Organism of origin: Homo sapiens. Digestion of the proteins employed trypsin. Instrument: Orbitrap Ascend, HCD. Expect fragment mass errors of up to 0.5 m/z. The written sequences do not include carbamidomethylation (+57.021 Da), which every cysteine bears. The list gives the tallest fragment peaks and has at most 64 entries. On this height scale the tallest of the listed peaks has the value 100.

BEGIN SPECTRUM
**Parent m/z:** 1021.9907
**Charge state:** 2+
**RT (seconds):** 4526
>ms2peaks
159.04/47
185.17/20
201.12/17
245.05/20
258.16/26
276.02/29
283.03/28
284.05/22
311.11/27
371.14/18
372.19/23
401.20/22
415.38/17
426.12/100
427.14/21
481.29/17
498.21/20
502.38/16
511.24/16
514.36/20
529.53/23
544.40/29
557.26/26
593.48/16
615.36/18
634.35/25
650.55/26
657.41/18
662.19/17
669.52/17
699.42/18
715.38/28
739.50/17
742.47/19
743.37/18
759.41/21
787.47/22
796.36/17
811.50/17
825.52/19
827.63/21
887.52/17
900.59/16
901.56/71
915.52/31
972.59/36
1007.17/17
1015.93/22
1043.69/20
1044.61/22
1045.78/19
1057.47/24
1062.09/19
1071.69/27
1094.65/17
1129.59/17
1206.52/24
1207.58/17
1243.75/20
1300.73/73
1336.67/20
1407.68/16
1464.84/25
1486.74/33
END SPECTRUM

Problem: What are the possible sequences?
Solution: YFDMWGGDVAPFIEFLK(+8) (very strong, 99%)

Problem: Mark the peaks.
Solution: y3 +FLK(+8) (415.38), y4 +E (544.40), y5 +I (657.41), y7 +PF (901.56), y8 +A (972.59), y9 +V (1071.69), y11 +GD (1243.75), y12 +G (1300.73), y13 +W (1486.74), b2 +YF (311.11), b3 +D (426.12), b4 +M (557.26), b5 +W (743.37), y6-NH3 (787.47), a5 (715.38), Imm-W (159.04), b3 M+1 (427.14)